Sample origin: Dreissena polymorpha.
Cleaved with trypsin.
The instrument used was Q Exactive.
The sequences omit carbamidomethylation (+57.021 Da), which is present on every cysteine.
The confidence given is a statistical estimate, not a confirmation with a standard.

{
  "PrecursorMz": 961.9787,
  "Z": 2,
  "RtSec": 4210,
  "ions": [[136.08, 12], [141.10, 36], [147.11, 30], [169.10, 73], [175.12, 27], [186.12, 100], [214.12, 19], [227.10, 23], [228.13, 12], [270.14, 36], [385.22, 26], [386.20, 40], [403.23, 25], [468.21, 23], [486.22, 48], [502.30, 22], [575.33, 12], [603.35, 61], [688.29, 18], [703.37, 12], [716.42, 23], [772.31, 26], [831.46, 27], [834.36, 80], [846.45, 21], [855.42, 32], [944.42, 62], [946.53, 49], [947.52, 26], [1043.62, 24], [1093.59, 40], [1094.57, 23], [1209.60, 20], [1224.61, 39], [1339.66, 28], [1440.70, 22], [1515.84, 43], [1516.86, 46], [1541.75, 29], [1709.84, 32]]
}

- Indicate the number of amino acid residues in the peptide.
  A total of 17 residues.

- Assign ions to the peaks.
  y1 +K 147.11, y3 +QQ 403.23, y4 +V 502.30, y5 +T 603.35, y6 +I 716.42, y8 +TE 946.53, y9 +F 1093.59, y10 +M 1224.61, y11 +D 1339.66, y12 +T 1440.70, y13 +T 1541.75, y15 +PA 1709.84, y15^2 855.42, b2 +NV 214.12, y3-H2O 385.22, y3-NH3 386.20, a2 186.12, PA-CO internal 141.10, PA internal 169.10, VQ internal 228.13, PAT internal 270.14, PATTD internal 486.22

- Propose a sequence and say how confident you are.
  NVPATTDMFTEITVQQK
Estimated probability: 0.99
Runners-up: none

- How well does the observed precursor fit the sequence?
  Since the calculated m/z is 961.9800, the error works out to -1.4 ppm.

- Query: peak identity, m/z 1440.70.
  m/z 1440.70 is labelled y12, which refers to the last 12 residues (TDMFTEITVQQK), charge 1+.